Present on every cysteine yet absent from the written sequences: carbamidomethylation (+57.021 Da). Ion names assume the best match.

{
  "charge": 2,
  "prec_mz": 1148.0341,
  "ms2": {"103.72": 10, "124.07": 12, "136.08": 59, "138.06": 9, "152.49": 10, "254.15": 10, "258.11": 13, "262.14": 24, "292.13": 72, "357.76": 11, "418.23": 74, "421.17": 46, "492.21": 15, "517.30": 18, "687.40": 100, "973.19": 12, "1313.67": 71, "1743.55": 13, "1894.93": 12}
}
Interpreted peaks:
262.14	y2 +DK
418.23	y4 +GV
517.30	y5 +V
687.40	y7 +GL
1313.67	y13
292.13	b2 +YQ
421.17	b3 +E
492.21	b4 +A
258.11	QE internal
136.08	imm. Y
Best hit: YQEAVEDM[Oxidation]PCGNVVGLVGVDK
Reliability: 0.90
Modifications: oxidation on M8
Monoisotopic mass: 2294.0559 Da
Precursor mass error: -1.0 ppm
Share of listed intensity explained: 83%
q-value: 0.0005
Organism: Trypanosoma brucei
Neutral mass: 2294.054 Da
Residues whose order the peaks leave open: Y1-Q2, V5-M8, P9-V14, G15-L16, G18-V19, D20-K21

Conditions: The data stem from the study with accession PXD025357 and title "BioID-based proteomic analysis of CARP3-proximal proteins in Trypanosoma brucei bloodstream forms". The origin of the sample is Trypanosoma brucei. The sample: material: cells; time: bloodstream form. Digested with trypsin. Acquisition instrument: Q Exactive. The peak lists were processed by MaxQuant, which moves fragments of known charge to their 1+ m/z.